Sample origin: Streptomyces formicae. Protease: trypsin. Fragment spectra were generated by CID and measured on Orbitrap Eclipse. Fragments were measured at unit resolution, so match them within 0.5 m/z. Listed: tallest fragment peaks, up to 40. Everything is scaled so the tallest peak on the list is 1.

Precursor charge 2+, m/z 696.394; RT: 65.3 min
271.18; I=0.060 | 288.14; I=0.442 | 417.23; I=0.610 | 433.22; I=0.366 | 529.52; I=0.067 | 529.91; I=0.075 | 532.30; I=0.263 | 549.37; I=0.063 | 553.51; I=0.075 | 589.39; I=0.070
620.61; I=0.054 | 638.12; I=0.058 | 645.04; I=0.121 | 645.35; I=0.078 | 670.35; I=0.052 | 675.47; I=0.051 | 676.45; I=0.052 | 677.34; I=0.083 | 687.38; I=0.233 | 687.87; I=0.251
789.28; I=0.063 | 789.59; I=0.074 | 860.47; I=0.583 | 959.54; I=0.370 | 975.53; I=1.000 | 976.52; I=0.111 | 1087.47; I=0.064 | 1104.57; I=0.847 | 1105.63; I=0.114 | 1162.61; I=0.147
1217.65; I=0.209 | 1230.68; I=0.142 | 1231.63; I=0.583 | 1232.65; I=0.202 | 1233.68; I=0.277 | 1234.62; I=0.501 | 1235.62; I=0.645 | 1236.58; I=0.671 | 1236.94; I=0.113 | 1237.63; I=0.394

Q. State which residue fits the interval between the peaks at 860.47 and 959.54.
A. The gap comes to 99.07. The residue that fits is valine (V), residue mass 99.07.

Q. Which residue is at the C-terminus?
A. Arginine, R.

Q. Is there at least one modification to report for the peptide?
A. Yes, a TMTpro tag on the N-terminus.

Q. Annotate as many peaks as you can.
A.
m/z 288.14: y2
m/z 417.23: y3
m/z 860.47: y8
m/z 959.54: y9
m/z 433.22: b1
m/z 589.39: b3
m/z 676.45: b4
m/z 789.59: b5
m/z 975.53: b7
m/z 1104.57: b8
m/z 1217.65: b9
m/z 271.18: y2-NH3
m/z 1087.47: b8-NH3
m/z 532.30: y4 or b2
m/z 687.38: precursor-H2O²⁺
m/z 976.52: b7+i
m/z 1105.63: b8+i

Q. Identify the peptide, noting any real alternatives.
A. [TMTpro]-QVGSLADELR 99%

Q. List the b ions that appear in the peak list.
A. b1, b3, b4, b5, b7, b8 and b9.

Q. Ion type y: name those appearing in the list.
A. y2, y3, y8 and y9.